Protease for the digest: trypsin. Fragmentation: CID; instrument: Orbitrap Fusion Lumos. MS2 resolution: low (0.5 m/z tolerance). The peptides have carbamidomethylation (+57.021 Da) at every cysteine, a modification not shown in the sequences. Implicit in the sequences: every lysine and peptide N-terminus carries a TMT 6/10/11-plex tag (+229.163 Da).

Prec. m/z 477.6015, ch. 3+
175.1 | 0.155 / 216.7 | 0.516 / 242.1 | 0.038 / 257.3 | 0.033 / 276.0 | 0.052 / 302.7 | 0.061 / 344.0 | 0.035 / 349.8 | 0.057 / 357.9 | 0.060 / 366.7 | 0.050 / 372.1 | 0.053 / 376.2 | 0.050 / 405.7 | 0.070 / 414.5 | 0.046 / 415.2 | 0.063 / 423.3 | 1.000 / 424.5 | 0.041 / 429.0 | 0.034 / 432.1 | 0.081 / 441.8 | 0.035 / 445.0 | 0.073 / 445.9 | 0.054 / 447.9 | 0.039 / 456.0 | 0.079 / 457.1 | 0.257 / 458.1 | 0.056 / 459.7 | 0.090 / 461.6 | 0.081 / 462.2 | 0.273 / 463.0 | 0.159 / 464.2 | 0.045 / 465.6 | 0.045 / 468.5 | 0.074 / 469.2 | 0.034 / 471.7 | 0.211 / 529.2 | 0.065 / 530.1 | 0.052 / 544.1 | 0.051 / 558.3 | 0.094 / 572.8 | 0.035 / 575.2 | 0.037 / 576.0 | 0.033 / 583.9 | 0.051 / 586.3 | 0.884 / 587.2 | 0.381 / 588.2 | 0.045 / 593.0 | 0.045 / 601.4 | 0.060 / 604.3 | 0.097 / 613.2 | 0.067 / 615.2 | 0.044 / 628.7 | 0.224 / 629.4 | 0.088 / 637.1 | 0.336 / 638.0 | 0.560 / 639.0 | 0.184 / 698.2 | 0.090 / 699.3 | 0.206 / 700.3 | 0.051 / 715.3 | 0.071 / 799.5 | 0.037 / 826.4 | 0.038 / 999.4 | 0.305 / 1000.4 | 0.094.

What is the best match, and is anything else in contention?
GGLELQGDTRR
Est. probability: 99%

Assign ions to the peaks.
423.3,y7(2+)
586.3,b4
216.7,y3(2+)
587.2,b4+i
999.4,b8
457.1,b3
628.7,b10(2+)
471.7,p-18(3+)
699.3,b5
175.1,y1
604.3,y5
1000.4,b8+i
558.3,a4
432.1,y3
529.2,y4-18
302.7,y5(2+)
458.1,b3+i
700.3,b5+i
366.7,y6(2+)
572.8,y10(2+)
344.0,b2

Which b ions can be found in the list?
b2, b3, b4, b5, b8 and b10.

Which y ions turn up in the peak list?
y1, y3, y5, y6, y7 and y10.

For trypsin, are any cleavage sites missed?
Number missed: 1, directly after R10.

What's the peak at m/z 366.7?
mz=366.7; ion=y6(2+); description=the last 6 residues (QGDTRR), charge 2+